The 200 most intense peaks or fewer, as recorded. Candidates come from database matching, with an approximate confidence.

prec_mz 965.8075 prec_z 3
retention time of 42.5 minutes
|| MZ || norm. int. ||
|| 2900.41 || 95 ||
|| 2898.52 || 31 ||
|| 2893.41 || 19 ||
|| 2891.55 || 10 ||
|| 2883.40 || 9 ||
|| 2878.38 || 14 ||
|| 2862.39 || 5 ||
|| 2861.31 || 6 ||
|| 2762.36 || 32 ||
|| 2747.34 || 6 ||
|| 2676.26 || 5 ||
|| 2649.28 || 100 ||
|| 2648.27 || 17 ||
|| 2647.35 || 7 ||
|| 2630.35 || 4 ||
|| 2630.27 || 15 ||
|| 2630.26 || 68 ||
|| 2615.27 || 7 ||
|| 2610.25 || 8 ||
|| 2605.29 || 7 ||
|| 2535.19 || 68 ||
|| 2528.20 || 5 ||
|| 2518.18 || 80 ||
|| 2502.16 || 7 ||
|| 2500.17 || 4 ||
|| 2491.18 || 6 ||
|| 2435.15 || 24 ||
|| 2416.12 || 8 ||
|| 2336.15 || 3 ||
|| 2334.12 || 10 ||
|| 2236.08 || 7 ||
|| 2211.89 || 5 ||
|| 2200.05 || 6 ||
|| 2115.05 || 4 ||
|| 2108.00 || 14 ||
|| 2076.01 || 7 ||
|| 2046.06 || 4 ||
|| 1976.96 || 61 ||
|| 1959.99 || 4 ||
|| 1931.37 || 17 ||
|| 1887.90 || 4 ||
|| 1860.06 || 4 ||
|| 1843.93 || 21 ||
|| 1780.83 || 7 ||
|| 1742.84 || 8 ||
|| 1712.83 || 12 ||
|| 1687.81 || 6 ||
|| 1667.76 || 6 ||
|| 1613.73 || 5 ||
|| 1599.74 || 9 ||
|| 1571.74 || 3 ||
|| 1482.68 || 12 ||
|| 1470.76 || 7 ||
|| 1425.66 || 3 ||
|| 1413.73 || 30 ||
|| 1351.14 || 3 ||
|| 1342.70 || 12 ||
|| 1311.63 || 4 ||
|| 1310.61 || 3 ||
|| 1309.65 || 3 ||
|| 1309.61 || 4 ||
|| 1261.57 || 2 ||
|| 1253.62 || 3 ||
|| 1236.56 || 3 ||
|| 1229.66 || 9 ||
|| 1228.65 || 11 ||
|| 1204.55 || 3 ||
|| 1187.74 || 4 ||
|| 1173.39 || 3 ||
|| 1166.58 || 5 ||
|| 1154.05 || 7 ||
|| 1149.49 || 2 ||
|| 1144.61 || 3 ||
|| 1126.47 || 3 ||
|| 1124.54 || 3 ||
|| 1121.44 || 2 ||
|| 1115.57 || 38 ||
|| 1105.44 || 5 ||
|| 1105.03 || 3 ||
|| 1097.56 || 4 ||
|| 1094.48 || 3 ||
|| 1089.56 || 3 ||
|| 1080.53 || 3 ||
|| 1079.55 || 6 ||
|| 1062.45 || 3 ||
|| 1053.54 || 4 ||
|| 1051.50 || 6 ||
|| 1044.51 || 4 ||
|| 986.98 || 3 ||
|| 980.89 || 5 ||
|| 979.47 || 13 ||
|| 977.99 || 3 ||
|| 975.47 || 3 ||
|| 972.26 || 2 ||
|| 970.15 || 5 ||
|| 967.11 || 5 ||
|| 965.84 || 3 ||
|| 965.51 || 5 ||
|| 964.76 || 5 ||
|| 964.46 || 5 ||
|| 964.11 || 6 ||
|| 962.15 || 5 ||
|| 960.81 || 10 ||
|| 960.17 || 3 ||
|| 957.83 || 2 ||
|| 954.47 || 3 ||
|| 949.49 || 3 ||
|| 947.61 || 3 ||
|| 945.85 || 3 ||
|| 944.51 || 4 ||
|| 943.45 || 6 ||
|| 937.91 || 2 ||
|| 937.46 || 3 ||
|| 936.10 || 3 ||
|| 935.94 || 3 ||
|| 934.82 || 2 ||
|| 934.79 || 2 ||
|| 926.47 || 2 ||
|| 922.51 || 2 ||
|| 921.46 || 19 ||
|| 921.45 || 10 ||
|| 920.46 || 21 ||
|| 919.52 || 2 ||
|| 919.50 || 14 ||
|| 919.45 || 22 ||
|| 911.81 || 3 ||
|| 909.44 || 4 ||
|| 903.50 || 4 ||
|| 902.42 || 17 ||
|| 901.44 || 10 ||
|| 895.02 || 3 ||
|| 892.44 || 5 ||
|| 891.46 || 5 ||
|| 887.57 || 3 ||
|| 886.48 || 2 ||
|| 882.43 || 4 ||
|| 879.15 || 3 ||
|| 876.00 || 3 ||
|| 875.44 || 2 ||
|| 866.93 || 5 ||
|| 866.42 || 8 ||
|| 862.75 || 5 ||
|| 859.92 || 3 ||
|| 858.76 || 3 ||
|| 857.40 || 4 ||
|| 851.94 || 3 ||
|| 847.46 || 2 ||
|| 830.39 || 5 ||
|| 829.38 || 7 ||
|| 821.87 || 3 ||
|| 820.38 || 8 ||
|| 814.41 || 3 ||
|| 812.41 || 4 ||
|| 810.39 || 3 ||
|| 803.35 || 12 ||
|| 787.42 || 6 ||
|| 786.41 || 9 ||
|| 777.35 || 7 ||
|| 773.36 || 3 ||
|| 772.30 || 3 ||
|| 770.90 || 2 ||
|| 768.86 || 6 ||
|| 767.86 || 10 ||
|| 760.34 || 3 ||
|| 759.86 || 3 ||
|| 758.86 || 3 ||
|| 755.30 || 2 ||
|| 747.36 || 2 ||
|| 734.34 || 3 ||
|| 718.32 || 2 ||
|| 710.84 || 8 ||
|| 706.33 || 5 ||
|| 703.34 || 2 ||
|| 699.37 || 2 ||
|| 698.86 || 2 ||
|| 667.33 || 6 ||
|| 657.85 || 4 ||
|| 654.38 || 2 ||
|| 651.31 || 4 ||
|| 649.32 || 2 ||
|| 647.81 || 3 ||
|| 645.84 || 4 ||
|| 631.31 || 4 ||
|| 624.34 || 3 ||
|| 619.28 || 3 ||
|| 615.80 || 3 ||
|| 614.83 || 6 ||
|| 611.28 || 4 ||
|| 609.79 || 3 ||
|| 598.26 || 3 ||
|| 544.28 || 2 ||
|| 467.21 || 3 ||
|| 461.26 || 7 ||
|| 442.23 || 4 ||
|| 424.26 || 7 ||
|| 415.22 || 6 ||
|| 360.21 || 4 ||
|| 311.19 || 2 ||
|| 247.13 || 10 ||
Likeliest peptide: LATEFSGNVPVLNAGDGSNQHPTQTLLD
Confidence: 99%
Runners-up: n/a
Theoretical neutral mass: 2894.4046 Da
Error: -1.4 ppm
Share of listed intensity explained: 40%
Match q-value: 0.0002
Organism: Escherichia coli
Measured neutral mass: 2894.401 Da
Peptide ends: one end was not made by the enzyme
Stretches of unproven order: L1-T3, P10-V11, D16-G17, N19-T23
Annotated peaks: [(247.13, "y2+"), (360.21, "y3+"), (461.26, "y4+"), (1166.58, "y10+"), (1253.62, "y11+"), (1425.66, "y13+"), (1482.68, "y14+"), (777.35, "y15++"), (1667.76, "y16+"), (1780.83, "y17+"), (1976.96, "y19+"), (2076.01, "y20+"), (2334.12, "y23+"), (2610.25, "y25+"), (415.22, "b4+"), (649.32, "b6+"), (706.33, "b7+"), (820.38, "b8+"), (919.45, "b9+"), (1115.57, "b11+"), (1228.65, "b12+"), (1342.70, "b13+"), (1413.73, "b14+"), (1470.76, "b15+"), (1154.05, "b23++"), (2435.15, "b24+"), (2649.28, "b26+"), (2762.36, "b27+"), (544.28, "b5-H2O+"), (631.31, "b6-H2O+"), (803.35, "b8-NH3+"), (901.44, "b9-H2O+"), (902.42, "b9-NH3+"), (1097.56, "b11-H2O+"), (2518.18, "b25-H2O+"), (891.46, "a9+"), (424.26, "PVLN internal"), (654.38, "PTQTLL internal"), (920.46, "b9+ 13C"), (921.45, "b9+ 13C2"), (921.46, "b9+ 13C2"), (1229.66, "b12+ 13C")]

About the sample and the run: The study's record names Saccharomyces cerevisiae and Escherichia coli str. K-12 substr. W3110. The study develops a workflow to enrich newly synthesised proteins labelled by BONCAT (azidohomoalanine) using click chemistry and streptavidin affinity capture for metaproteomics. It was tested on a mixture of AHA-labelled E. coli shifted from glucose to lactose and unlabelled yeast. It was then applied to a laboratory biogas reactor community shifted from glucose to ethanol. Experimental condition: extract: newly synthesised protein eluate (amino acid-blocked streptavidin beads). Protein digestion was performed with trypsin. Run on Bruker Daltonics timsTOF series.